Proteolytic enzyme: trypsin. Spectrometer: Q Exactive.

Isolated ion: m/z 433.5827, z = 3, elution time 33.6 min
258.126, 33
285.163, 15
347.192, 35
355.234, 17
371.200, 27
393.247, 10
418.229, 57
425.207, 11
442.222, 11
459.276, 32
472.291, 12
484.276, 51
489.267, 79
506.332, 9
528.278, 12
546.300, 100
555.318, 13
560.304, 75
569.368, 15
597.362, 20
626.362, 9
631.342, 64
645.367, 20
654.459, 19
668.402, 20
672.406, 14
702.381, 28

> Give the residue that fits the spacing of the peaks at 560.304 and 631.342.
The gap comes to 71.038. The residue that fits is alanine (A), residue mass 71.037.

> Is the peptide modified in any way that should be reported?
Negative.

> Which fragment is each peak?
y3 +AEK = 347.192, y4 +A = 418.229, y5 +A = 489.267, y6 +A = 560.304, y7 +A = 631.342, y8 +A = 702.381, b3 +LIQ = 355.234, b4 +E = 484.276, b5 +L = 597.362, b6 +A = 668.402, y11-NH3++ = 528.278, a5 = 569.368

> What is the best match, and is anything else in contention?
1. LIQELAAAAAAEK, probability 0.99

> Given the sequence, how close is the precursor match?
By calculation the m/z is 433.5820, which means an error of +1.6 ppm.

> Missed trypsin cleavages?
None present.

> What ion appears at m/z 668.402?
m/z 668.402: b6, the first 6 residues (LIQELA), charge 1+.